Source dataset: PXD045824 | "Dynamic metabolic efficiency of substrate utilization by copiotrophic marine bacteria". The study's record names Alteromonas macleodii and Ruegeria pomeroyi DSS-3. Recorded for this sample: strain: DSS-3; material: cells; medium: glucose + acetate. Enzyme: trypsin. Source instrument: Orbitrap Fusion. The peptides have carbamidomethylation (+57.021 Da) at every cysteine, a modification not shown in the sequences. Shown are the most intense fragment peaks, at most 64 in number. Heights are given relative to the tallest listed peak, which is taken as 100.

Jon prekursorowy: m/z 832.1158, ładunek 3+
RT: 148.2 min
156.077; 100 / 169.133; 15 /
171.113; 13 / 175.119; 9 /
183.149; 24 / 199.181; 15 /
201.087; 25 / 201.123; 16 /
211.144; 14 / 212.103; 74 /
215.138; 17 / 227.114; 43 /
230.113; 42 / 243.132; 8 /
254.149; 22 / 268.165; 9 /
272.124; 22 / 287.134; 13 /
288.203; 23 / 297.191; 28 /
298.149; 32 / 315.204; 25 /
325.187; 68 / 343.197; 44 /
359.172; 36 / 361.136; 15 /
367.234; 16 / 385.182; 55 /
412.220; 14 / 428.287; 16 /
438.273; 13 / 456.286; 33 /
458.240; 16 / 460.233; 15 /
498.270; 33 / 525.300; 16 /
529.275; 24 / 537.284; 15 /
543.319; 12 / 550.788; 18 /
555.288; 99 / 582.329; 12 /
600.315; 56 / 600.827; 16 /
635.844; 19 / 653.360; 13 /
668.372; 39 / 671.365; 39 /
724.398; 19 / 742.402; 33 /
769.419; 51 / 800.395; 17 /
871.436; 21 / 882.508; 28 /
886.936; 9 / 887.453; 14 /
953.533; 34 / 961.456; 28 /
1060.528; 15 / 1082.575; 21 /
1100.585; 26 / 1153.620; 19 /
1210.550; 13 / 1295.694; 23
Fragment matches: 156.077 [y1], 227.114 [y2], 298.149 [y3], 385.182 [y4], 498.270 [y5], 555.288 [y6], 668.372 [y7], 769.419 [y8], 882.508 [y9], 953.533 [y10], 1082.575 [y11], 1153.620 [y12], 1295.694 [y14], 230.113 [b3], 343.197 [b4], 456.286 [b5], 543.319 [b6], 671.365 [b8], 742.402 [b9], 1100.585 [b12], 537.284 [y6-H2O], 212.103 [b3-H2O], 325.187 [b4-H2O], 438.273 [b5-H2O], 525.300 [b6-H2O], 582.329 [b7-H2O], 653.360 [b8-H2O], 724.398 [b9-H2O], 315.204 [a4], 428.287 [a5], 171.113 [internal VA], 201.087 [internal AE], 201.123 [internal SL], 215.138 [internal LT], 272.124 [internal AAE], 287.134 [internal SGAA], 359.172 [internal PNF], 458.240 [internal PNFV], 529.275 [internal PNFVA], 600.315 [internal PNFVAA]
Top candidate: AASLISGAAPNFVAAAEALTIGLSAAH (firm)
Modified residues: none; Matched intensity: 77%; Bonds covered: 20 of 26; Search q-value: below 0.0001; Species: Ruegeria pomeroyi; Precursor neutral mass: 2493.326 Da